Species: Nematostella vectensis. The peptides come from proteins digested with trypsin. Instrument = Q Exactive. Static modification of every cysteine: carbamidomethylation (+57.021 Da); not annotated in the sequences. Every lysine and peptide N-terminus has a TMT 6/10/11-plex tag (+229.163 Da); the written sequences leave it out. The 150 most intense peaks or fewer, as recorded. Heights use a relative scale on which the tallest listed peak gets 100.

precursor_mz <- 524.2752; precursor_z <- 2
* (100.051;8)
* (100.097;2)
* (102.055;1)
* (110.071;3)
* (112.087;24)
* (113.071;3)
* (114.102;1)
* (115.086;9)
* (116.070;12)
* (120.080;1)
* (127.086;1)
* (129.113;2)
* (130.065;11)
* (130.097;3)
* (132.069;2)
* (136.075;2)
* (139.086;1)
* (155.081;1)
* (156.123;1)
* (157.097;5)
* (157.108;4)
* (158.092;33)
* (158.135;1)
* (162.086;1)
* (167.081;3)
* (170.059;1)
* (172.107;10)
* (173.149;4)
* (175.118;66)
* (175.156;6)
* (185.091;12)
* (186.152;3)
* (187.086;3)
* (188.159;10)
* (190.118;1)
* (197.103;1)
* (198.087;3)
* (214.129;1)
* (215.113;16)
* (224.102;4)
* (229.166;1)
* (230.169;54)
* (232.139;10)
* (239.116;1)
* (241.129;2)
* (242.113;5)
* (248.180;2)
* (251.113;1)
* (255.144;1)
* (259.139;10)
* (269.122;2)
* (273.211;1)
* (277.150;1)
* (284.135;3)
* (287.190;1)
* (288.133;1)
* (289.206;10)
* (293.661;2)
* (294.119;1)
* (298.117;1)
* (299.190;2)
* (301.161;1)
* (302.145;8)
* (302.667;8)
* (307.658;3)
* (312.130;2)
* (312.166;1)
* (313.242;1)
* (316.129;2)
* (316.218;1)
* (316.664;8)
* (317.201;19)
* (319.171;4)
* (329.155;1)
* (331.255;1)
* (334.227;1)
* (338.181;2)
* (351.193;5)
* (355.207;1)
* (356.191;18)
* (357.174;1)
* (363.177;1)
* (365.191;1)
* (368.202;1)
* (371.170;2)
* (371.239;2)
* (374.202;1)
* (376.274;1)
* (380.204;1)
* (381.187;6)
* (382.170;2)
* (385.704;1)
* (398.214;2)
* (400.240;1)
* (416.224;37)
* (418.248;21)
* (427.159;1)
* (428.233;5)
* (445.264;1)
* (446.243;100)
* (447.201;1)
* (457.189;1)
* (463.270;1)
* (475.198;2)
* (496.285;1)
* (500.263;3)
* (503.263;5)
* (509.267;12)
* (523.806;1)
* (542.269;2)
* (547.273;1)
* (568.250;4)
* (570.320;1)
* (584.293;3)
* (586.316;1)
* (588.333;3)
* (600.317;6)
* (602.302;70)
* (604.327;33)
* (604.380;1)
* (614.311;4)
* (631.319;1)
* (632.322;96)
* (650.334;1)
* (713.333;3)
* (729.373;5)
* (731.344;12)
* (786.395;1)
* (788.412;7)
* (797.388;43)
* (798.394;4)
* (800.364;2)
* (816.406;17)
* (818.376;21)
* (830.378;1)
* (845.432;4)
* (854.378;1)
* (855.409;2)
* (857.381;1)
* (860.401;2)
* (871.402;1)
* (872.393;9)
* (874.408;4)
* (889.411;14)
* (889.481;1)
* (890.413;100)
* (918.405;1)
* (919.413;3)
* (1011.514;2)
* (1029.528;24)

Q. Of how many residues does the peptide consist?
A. Residues: 7.

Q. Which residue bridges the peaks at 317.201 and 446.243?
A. Gap 129.042: glutamate (E), residue mass 129.043.

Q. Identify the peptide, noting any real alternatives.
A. SEWPSGR, near certain

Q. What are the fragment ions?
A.
175.118 → y1
232.139 → y2
319.171 → y3
416.224 → y4
602.302 → y5
731.344 → y6
317.201 → b1
446.243 → b2
632.322 → b3
729.373 → b4
816.406 → b5
157.108 → y1-H2O
158.092 → y1-NH3
214.129 → y2-H2O
215.113 → y2-NH3
301.161 → y3-H2O
302.145 → y3-NH3
398.214 → y4-H2O
584.293 → y5-H2O
713.333 → y6-H2O
357.174 → y6-H2O(2+)
428.233 → b2-H2O
614.311 → b3-H2O
855.409 → b6-H2O
289.206 → a1
418.248 → a2
604.327 → a3
788.412 → a5
157.097 → internal PS-CO
167.081 → internal PS-H2O
185.091 → internal PS
224.102 → internal PSG-H2O
242.113 → internal PSG
288.133 → internal EW-CO
298.117 → internal EW-H2O
316.129 → internal EW
371.170 → internal WPS
102.055 → immonium E
112.087 → immonium R-NH3
129.113 → immonium R
230.169 → whole tag